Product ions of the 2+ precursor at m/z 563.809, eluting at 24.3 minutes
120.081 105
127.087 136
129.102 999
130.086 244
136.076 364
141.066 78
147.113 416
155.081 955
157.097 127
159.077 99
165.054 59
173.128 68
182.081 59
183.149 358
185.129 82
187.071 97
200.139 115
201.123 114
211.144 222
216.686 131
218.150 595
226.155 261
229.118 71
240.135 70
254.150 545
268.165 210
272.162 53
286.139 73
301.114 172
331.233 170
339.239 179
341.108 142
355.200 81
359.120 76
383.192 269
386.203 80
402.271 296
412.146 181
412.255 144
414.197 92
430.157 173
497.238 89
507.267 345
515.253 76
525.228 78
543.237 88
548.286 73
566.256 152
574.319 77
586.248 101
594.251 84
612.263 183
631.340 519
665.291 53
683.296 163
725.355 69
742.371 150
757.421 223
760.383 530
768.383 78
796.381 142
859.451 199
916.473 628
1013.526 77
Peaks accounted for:
129.102 → y1-H2O
155.081 → int. PG
916.473 → y10
218.150 → y2
254.150 → int. PGV
760.383 → y8
631.340 → y7
147.113 → y1
183.149 → a2
507.267 → y11^2
402.271 → y4
383.192 → int. PGVE
130.086 → y1-NH3
211.144 → b2
268.165 → b3
859.451 → y9
301.114 → int. GGDA
331.233 → y3
742.371 → y8-H2O
796.381 → b9
127.087 → int. PG-CO
157.097 → int. GV
200.139 → y2-H2O
201.123 → y2-NH3
159.077 → int. EG-CO
187.071 → int. EG
497.238 → int. PGVEGG
185.129 → int. AI
768.383 → a9
574.319 → y6
1013.526 → y11
359.120 → int. EGGD
286.139 → int. GVE
229.118 → int. VE
Peptide call: LPGVEGGDAIAK (prob. 99%)
PTMs: none
Elemental formula: C49H83N13O17
Calculated mass: 1125.6030 Da
Backbone bonds with an ion: 10 of 11
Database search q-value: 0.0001
Protein match: Malate dehydrogenase (AA0117_g4160, A0A177DKQ6)
Protein positions: 259-270

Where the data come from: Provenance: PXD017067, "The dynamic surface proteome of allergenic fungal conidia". Recorded for this sample: organism: Alternaria alternata; material: resting conidia. enzyme=trypsin. Data acquired on Q Exactive.